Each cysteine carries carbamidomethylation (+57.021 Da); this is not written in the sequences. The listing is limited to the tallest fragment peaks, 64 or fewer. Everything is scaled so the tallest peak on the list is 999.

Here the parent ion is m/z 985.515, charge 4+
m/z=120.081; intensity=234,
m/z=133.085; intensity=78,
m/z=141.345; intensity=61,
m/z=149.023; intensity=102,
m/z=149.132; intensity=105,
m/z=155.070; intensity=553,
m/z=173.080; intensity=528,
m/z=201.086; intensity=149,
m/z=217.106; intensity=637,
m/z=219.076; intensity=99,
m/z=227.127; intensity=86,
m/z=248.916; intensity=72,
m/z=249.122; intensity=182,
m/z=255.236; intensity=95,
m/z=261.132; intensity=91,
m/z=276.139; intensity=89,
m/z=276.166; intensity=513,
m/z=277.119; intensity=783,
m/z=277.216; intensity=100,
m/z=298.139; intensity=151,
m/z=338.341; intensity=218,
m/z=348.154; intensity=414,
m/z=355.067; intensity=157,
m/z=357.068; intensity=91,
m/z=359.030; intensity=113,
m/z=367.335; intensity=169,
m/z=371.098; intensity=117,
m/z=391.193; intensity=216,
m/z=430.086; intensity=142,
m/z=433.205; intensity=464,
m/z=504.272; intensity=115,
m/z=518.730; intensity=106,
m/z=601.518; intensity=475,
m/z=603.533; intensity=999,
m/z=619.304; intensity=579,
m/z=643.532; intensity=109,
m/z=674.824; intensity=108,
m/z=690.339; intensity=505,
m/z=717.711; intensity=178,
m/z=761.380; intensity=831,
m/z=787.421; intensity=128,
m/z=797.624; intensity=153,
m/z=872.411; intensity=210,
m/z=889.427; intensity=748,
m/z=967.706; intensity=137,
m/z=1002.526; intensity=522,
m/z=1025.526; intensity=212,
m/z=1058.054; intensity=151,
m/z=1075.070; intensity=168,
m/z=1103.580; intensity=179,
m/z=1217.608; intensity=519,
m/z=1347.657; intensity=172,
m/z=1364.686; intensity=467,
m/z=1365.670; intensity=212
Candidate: FEAPEALFQPHLINVEGVGVAELLFNTIQAADIDTR isolated at M+1
Certainty: moderate, 80%
Close rivals: FEAPEALFQPHLIN(deam)VEGVGVAELLFNTIQAADIDTR, very weak, 5%; something else, very weak, 15%
Either deamidation, or the instrument picked a heavier isotope.
Source protein: Actin-related protein 2 (ACTR2, P61160) | Residues: 259-294 | Precursor neutral mass: 3938.031 Da (M+1 peak)
Identified fragments under the best match:
276.166,y2
391.193,y3
504.272,y4
619.304,y5
690.339,y6
761.380,y7
889.427,y8
1002.526,y9
1103.580,y10
1217.608,y11
1364.686,y12
277.119,b2
348.154,b3
872.411,y8-NH3
1347.657,y12-NH3
787.421,y14-NH3^2
249.122,a2
201.086,internal EA
298.139,internal EAP
120.081,Imm-F

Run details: The sample comes from Homo sapiens. Proteins were cut into peptides with trypsin. Fragmentation technique: HCD.